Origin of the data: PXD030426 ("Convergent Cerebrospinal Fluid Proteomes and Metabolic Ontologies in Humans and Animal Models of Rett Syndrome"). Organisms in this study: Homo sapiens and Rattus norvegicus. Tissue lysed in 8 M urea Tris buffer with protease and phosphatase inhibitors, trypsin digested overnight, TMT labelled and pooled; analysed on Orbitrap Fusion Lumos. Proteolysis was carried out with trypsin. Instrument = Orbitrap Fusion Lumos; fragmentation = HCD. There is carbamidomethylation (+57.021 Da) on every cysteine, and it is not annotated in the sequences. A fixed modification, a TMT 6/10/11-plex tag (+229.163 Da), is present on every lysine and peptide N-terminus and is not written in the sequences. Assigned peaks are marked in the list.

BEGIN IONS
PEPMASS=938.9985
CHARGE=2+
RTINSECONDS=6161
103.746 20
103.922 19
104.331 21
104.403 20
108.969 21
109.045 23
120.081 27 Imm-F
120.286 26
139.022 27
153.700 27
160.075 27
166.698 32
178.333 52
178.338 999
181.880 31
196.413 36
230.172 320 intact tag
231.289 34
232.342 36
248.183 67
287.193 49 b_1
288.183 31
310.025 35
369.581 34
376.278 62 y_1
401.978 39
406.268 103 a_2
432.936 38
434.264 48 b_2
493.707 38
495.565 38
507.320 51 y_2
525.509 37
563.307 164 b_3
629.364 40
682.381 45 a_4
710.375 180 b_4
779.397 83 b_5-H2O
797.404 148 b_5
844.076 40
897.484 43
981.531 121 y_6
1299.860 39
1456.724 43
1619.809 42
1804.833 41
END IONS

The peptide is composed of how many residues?
The peptide has 12 residues.

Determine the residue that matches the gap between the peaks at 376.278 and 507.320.
The difference is 131.042, which corresponds to methionine (M), residue mass 131.040.

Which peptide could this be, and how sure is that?
* GFEFSVPFTEMK [0.99]

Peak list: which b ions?
b1, b2, b3, b4 and b5.

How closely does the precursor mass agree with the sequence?
We calculate m/z 938.9996, so the error is -1.2 ppm.